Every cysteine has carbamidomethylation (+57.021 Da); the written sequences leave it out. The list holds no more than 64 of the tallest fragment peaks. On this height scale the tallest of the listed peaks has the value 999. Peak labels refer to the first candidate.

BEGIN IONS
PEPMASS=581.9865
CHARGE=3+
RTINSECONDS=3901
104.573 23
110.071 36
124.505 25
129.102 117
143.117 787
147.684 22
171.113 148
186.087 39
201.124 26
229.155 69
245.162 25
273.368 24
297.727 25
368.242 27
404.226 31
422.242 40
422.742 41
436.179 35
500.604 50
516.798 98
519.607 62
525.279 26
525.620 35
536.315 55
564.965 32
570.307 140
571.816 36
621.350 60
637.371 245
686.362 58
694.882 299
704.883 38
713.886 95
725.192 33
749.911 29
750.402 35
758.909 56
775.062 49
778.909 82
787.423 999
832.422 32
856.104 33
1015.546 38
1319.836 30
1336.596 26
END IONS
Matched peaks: y4 = 536.315; y6²⁺ = 404.226; y8²⁺ = 516.798; y10²⁺ = 637.371; y11²⁺ = 694.882; y12²⁺ = 758.909; y13²⁺ = 787.423; b2 = 171.113; y9-H2O²⁺ = 571.816; y11-NH3²⁺ = 686.362; y12-H2O²⁺ = 749.911; y12-NH3²⁺ = 750.402; y13-NH3²⁺ = 778.909; a2 = 143.117; internal-GQ = 186.087
Putative peptide: GIGQDIQPKRDLTRF
Assignment confidence: very strong
Modified residues: none
Calculated mass: 1742.9428 Da
Bond coverage: 7 of 14
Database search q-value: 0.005
Species: Homo sapiens
Observed mass: 1742.938 Da
Residues whose order the peaks leave open: G1-I2, I6-Q7, P8-K9, R10-D11, L12-F15

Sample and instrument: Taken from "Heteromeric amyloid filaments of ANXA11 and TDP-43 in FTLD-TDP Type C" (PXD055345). Species sampled: Homo sapiens. Sample conditions: material: prefrontal cortex, sarkosyl-insoluble filament extract; clinical group: FTLD-TDP type C; extract: sarkosyl-insoluble, chymotrypsin digest; fraction: 5. enzyme=chymotrypsin. The spectra come from Q Exactive Plus, and fragmentation was by HCD.